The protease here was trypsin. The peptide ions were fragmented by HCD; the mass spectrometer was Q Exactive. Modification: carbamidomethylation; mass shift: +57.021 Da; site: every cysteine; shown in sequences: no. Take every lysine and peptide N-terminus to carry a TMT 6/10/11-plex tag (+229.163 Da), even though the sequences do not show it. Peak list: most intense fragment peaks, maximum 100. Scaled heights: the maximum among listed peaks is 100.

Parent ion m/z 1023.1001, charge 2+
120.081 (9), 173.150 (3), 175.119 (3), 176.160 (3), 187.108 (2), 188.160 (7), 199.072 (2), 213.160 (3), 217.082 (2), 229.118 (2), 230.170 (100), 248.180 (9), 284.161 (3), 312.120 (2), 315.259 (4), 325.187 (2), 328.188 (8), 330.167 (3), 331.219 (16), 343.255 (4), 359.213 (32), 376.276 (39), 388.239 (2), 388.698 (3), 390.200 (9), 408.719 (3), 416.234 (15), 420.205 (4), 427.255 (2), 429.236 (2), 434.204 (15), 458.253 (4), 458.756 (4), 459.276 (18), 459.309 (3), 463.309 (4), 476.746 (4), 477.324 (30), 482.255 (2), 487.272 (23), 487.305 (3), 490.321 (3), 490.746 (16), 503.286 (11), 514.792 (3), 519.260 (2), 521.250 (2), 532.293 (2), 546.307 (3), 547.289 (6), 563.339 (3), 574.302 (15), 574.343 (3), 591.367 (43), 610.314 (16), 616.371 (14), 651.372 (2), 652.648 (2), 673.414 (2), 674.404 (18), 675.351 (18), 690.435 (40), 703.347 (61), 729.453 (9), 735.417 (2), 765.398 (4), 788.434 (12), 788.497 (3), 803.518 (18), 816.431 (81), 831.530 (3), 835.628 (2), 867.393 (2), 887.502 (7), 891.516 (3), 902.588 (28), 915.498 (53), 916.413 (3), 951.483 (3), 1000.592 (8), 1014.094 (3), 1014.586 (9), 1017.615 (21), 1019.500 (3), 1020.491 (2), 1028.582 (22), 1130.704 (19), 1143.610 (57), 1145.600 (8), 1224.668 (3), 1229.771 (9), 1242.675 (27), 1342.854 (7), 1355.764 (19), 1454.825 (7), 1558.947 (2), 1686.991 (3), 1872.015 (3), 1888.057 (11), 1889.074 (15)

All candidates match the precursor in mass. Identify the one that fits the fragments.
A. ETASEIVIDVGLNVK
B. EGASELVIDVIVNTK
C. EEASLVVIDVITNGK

B, namely EGASELVIDVIVNTK.

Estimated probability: 99%
Identified fragments: 230.170 is tag ion; 816.431 is b6; 703.347 is b5; 1143.610 is b9; 915.498 is b7; 591.367 is y3; 690.435 is y4; 376.276 is y1; 359.213 is b1; 477.324 is y2; 902.588 is y6; 1242.675 is b10; 487.272 is b3; 1028.582 is b8; 1017.615 is y7; 1355.764 is b11; 1130.704 is y8; 459.276 is a3; 803.518 is y5; 675.351 is a5; 331.219 is a1; 416.234 is b2; 574.302 is b4; 788.434 is a6; 1229.771 is y9; 1014.586 is precursor-NH3^2+; 328.188 is int VID; 1000.592 is y7-NH3; 1342.854 is y10; 887.502 is a7; 1454.825 is b12; 1686.991 is y14; 213.160 is int LV; 1014.094 is precursor-H2O^2+; 1224.668 is b10-H2O; 459.309 is y2-H2O; 574.343 is y3-NH3; 546.307 is a4; 330.167 is int SEL; 199.072 is int SE-H2O; 388.239 is a2; 673.414 is y4-NH3; 229.118 is int ID; 429.236 is int SELV; 217.082 is int SE; 427.255 is int VIDV